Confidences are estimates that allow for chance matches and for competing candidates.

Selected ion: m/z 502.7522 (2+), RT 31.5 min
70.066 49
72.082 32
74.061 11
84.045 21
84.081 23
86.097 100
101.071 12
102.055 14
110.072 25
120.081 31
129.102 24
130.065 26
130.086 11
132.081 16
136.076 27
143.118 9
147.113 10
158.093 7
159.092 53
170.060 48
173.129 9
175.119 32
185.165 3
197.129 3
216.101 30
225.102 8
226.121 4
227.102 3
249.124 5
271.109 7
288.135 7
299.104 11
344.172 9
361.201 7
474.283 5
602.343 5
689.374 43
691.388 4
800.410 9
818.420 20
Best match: WESQLWR
ID confidence: 0.99
PTMs: none | Chemical formula: C47H65N13O12 | Calculated mass: 1003.4876 Da | Error: +2.3 ppm | Share of listed intensity explained: 45% | Bonds covered: 6 of 6 | From protein: RPA-related protein RADX (RADX, Q6NSI4) | Organism: Homo sapiens | Neutral mass: 1003.490 Da
Identified fragments:
84.045	imm(E-H2O)
86.097	imm(L/I)
101.071	imm(Q)
102.055	imm(E)
158.093	y1-NH3
159.092	imm(W)
175.119	y1
288.135	a2
344.172	y2-NH3
361.201	y2
474.283	y3
602.343	y4
689.374	y5
800.410	y6-H2O
818.420	y6

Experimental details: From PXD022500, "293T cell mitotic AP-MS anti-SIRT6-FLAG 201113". This sample is of Homo sapiens origin. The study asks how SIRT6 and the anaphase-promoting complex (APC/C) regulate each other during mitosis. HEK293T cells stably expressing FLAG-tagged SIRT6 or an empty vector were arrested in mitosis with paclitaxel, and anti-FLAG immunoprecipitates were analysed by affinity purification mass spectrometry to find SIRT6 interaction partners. Recorded for this sample: strain: HEK293T; material: cells; treatment: paclitaxel (mitotic arrest); time: mitosis; medium: DMEM with 10% fetal bovine serum; extract: anti-FLAG immunoprecipitation, in-gel digest. The proteins underwent trypsin digestion. Peptides were fragmented with HCD and the spectra were recorded on Q Exactive HF.